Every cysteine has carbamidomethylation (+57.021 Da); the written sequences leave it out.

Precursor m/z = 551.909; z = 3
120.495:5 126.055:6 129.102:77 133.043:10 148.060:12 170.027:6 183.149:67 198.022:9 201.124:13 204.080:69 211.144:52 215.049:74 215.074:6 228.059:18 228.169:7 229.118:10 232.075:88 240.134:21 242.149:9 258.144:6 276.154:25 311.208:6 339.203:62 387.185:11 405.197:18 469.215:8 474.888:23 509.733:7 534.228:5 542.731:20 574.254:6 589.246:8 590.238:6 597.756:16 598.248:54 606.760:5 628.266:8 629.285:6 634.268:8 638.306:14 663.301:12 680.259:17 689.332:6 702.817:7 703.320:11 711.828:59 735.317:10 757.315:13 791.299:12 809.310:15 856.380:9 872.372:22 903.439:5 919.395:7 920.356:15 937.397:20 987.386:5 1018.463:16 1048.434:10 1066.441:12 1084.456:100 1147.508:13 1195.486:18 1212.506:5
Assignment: ACPLQPDHTNDEKE
ID confidence: almost certain
Modifications: only the fixed ones; Molecular formula: C67H104N20O27S; Calculated monoisotopic mass: 1652.7100 Da; Explained intensity: 64%; Cleavages seen: 10 of 13; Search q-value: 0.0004; From protein: PCNA-associated factor (PCLAF, Q15004); Protein positions: 98-111; Precursor neutral mass: 1652.705 Da; Stretches of unproven order: A1-C2, P6-D7, N10-D11
What each peak is: 148.060 is y1 | 276.154 is y2 | 405.197 is y3 | 634.268 is y5 | 735.317 is y6 | 872.372 is y7 | 1084.456 is y9 | 542.731 is y9^2 | 1212.506 is y10 | 606.760 is y10^2 | 663.301 is y11^2 | 711.828 is y12^2 | 474.888 is y12^3 | 232.075 is b2 | 258.144 is y2-H2O | 387.185 is y3-H2O | 1066.441 is y9-H2O | 1195.486 is y10-NH3 | 597.756 is y10-H2O^2 | 598.248 is y10-NH3^2 | 702.817 is y12-H2O^2 | 703.320 is y12-NH3^2 | 204.080 is a2 | 183.149 is internal PL-CO | 211.144 is internal PL | 242.149 is internal LQ | 339.203 is internal PLQ | 680.259 is internal PDHTND | 133.043 is Imm-C(cam)

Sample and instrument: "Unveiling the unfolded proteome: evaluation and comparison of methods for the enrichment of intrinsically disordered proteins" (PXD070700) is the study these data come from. The sample was sourced from Homo sapiens. Proteins were proteolysed with trypsin. Instrument used: Orbitrap Exploris 240. Fragmentation used: HCD.